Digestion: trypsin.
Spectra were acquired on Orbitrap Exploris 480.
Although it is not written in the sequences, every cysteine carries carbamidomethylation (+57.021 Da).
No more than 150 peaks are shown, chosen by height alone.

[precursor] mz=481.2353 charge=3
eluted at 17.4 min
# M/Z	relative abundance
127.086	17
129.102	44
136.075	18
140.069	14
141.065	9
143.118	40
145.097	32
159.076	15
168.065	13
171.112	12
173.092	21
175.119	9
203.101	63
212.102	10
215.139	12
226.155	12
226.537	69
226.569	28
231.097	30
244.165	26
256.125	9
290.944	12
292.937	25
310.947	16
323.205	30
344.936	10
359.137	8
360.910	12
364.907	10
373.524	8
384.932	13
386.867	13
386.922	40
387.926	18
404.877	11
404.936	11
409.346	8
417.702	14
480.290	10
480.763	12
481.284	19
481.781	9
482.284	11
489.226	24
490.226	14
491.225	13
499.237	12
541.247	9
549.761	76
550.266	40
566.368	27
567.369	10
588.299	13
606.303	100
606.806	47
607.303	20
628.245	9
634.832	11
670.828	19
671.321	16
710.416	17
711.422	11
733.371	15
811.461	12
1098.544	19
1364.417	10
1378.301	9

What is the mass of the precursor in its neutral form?
The m/z less the proton mass (1.00728), all multiplied by 3, is 1440.684 Da.

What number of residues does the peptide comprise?
The peptide has 12 residues.

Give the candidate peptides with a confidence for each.
TEITYREESTGR
Probability: 0.99
Alternatives: none close

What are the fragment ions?
175.119 [y1], 417.702 [y7++], 499.237 [y8++], 549.761 [y9++], 606.303 [y10++], 670.828 [y11++], 231.097 [b2], 541.247 [y9-NH3++], 203.101 [a2], 136.075 [immonium Y], 550.266 [y9++ iso1], 606.806 [y10++ iso1], 607.303 [y10++ iso2]

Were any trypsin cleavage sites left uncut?
Yes, 1; the enzyme did not cut after R6.

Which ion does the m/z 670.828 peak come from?
m/z 670.828 = y11++; the last 11 residues (EITYREESTGR), charge 2+.

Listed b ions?
b2.